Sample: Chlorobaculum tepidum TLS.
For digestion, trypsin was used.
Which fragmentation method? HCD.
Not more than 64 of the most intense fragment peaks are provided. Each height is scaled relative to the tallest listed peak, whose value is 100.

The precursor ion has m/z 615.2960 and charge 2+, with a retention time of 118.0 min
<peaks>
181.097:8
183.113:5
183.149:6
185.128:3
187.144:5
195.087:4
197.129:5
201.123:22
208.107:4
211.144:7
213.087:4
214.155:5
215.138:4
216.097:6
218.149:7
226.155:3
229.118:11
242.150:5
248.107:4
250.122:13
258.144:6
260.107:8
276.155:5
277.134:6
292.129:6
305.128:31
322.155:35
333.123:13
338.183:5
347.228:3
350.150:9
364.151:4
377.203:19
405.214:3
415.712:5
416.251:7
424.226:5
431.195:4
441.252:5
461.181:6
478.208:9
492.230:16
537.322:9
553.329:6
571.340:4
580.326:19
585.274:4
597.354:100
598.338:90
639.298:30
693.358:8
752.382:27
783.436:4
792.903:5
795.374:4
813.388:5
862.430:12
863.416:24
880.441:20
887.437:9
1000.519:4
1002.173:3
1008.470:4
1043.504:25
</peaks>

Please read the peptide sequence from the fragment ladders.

Precursor record: m/z 615.2960 | charge 2+ | neutral mass 1228.577 Da.

y-ion series, C-terminus onward, starting at 19.018 (water plus a proton):
y2 276.155: +257.137 = a gap that fits E + K, or R + T (order open)
y3 377.203: +101.048 = T
y4 492.230: +115.027 = D
y5 639.298: +147.068 = F
y6 752.382: +113.084 = L/I
y7 880.441: +128.059 = Q
y8 1043.504: +163.063 = Y
MH+ - last y ion: 186.08 = W

Reading the b ions from the N-terminus, with a proton (1.007) as the start:
b2 350.150: +349.143 = a gap that fits W + Y (order open)
b3 478.208: +128.058 = Q

Together the steps give WYQLFDT<257.137>, with each open stretch written as its mass. L is written for L/I.

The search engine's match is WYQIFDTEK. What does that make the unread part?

The gap of 257.137 is EK, calculated 257.138.
Peptide mass: 1228.576 Da (calculated).

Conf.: confident
Ion assignments:
  258.144 y2-H2O
  276.155 y2
  322.155 a2
  350.150 b2
  364.151 int. FDT
  377.203 y3
  405.214 int. YQI
  461.181 b3-NH3
  478.208 b3
  492.230 y4
  639.298 y5
  752.382 y6
  862.430 y7-H2O
  863.416 y7-NH3
  880.441 y7
  1043.504 y8